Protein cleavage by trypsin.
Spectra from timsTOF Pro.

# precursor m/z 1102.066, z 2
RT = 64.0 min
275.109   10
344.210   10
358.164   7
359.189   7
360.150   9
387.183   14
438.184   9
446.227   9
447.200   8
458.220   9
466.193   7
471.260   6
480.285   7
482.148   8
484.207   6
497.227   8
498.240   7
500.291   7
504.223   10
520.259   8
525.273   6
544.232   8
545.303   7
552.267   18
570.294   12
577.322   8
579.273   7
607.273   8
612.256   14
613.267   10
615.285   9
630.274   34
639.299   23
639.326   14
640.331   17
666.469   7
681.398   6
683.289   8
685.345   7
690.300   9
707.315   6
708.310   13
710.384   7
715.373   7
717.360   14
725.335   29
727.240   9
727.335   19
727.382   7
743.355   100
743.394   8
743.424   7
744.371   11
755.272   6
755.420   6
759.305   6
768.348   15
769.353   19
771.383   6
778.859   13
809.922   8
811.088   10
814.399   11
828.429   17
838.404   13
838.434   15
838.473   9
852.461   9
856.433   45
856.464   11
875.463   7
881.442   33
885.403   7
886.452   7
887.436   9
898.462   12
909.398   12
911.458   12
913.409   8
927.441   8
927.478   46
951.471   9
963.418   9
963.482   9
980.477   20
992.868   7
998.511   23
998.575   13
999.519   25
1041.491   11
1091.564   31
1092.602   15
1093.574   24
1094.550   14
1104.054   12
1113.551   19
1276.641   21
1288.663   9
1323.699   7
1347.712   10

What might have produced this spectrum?
GSLEDQIIAANPLLESYGNAK (0.99)

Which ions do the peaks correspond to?
359.189: a(4)+; 387.183: b(4)+; 484.207: b(5)-H2O+; 552.267: y(5)+; 612.256: b(6)-H2O+; 630.274: b(6)+; 639.299: y(6)+; 725.335: b(7)-H2O+; 743.355: b(7)+; 768.348: y(7)+; 838.434: b(8)-H2O+; 856.433: b(8)+; 881.442: y(8)+; 927.478: b(9)+; 998.511: b(10)+; 999.519: b(10)+ M+1; 1091.564: y(10)+; 1093.574: prec-NH3++; 1094.550: b(11)-H2O+; 1276.641: y(12)+; 1347.712: y(13)+

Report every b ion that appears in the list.
b4, b6, b7, b8, b9 and b10.

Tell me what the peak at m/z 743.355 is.
m/z 743.355 is due to b(7)+, that is, the first 7 residues (GSLEDQI), charge 1+.

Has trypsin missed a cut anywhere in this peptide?
None present.